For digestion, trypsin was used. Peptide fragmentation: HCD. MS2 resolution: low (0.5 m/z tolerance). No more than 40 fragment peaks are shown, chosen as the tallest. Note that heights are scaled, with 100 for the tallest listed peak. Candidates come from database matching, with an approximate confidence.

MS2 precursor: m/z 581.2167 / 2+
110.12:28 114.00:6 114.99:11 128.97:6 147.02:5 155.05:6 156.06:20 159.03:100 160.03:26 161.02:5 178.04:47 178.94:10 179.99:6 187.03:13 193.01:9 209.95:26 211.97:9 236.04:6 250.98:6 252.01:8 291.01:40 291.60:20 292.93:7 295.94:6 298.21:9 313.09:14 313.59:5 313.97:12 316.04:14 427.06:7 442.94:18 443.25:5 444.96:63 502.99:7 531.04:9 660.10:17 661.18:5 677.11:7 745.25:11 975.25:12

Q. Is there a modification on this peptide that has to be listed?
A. Yes. Modification entry: carbamidomethylation on C8.

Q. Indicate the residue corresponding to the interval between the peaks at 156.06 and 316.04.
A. The peaks are 159.98 apart, matching cysteine (C) with carbamidomethylation with residue mass 160.03.

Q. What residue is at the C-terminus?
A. That is histidine (H).

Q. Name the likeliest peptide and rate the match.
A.
* SVDDYHEC[Carbamidomethyl]H (99%)

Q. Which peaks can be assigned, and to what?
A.
y1 156.06
y2 316.04
y3 444.96
y4 2+ 291.60
y5 745.25
y7 975.25
b2 187.03
y3-H2O 427.06
a2 159.03
imm H 110.12